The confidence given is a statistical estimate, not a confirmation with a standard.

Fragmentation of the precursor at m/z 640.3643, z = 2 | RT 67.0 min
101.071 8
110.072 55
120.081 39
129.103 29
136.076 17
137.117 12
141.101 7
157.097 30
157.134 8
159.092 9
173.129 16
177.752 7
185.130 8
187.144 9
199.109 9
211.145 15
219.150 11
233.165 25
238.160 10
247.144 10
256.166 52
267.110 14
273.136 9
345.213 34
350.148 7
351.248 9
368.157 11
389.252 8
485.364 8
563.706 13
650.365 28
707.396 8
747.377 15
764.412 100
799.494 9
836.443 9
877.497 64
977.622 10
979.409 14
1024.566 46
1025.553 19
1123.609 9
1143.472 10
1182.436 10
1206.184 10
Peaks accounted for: 238.160 y2 | 351.248 y3 | 650.365 y6 | 764.412 y7 | 877.497 y8 | 1024.566 y9 | 157.097 b2 | 256.166 b3 | 1025.553 b10-NH3 | 129.103 a2 | 219.150 VF-CO internal | 247.144 VF internal | 101.071 Imm-Q | 120.081 Imm-F
Leading candidate: GVVFINGQNLGR(+6.02)
Assignment confidence: 99%
PTMs: a heavy SILAC label on R12
Elemental formula: C50[13C]6H92N18O16
Backbone bonds with an ion: 7 of 11
From protein: Beta-galactosidase-1-like protein 2 (GLB1L2, Q8IW92)
Location: 574-585

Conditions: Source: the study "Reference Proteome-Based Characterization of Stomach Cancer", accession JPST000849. In terms of species, the sample is from Homo sapiens. Experimental condition: strain: SNU-1; material: cells; health: stomach cancer; fraction: fraction 7. For digestion, trypsin was used. Fragment spectra were generated by HCD and measured on Q Exactive.